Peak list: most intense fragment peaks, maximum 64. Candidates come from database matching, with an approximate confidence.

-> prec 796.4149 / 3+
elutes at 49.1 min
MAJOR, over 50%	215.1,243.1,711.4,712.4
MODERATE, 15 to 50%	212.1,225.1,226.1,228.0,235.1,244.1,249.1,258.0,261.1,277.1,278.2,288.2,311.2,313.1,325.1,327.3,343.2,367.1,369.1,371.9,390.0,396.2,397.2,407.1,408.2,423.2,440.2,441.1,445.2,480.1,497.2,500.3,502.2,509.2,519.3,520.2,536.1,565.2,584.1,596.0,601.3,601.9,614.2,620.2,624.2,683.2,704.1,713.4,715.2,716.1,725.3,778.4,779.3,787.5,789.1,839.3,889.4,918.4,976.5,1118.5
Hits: {"LTVEQAATLAGMPQSPTAYNPVK": "90%"}
Modifications: none; Molecular formula: C105H171N27O34S; Theoretical neutral mass: 2386.2202 Da; Intensity explained: 19%; Backbone bonds with an ion: 7 of 22; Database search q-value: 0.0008; Source protein: Penicillin-binding protein 1A/1B (ponA, P39793); Position in protein: 221-243; Taxon: Bacillus subtilis
Interpreted peaks:
b2	215.1
y3	343.2
y4-NH3	440.2
y8^2+	445.2
b11-H2O^2+	519.3
y11^2+	601.3
y5	620.2
y15^2+	787.5
y8	889.4
y9	976.5

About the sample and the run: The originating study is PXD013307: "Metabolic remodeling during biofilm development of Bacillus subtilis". The material is from Bacillus subtilis subsp. subtilis NCIB 3610 = ATCC 6051 = DSM 10. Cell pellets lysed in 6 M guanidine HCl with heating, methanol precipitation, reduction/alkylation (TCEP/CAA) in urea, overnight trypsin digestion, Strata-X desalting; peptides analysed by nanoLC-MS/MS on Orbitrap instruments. Enzyme used for proteolysis: trypsin. Fragmentation: HCD. MS2 resolution: low (0.5 m/z tolerance).